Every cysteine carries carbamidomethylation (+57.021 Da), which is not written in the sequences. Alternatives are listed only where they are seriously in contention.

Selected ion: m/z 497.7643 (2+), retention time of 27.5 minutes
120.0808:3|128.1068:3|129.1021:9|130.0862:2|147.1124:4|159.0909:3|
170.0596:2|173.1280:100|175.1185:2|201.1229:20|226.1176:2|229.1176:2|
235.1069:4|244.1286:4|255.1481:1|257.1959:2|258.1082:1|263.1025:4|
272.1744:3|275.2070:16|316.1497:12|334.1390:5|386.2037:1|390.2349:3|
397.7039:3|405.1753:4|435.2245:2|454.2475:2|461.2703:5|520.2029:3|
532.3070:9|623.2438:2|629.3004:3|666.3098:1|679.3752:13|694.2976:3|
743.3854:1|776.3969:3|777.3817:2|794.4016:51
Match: SIDFAADKK
Chance of being right: 99%
Calculated mass: 993.5131 Da
Mass error: +0.9 ppm
Order not shown by the fragments: none
What each peak is: Imm-F (120.0808) | y1-18 (129.1021) | y1-17 (130.0862) | y1 (147.1124) | a2 (173.1280) | b2 (201.1229) | ID internal (229.1176) | DF-28 internal (235.1069) | DK internal (244.1286) | y2-18 (257.1959) | AAD internal (258.1082) | DF internal (263.1025) | y2 (275.2070) | b3 (316.1497) | DFA internal (334.1390) | AADK internal (386.2037) | y3 (390.2349) | y7^2 (397.7039) | DFAA internal (405.1753) | y8^2 (454.2475) | y4 (461.2703) | y5 (532.3070) | y6 (679.3752) | y7-18 (776.3969) | y7-17 (777.3817) | y7 (794.4016)

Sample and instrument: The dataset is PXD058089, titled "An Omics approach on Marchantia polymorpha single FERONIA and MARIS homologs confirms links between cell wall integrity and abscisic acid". Species sampled: Marchantia polymorpha. The sample: run type: fraction series; material: thallus with rhizoids; pooled conditions: Tak-1, Tak-2, Mpfer-1, Mpmri-1; extract: strong cation exchange fractionation; fraction: SCX fraction 7. The protease used was trypsin. The peptide ions were fragmented by HCD; the mass spectrometer was Q Exactive Plus.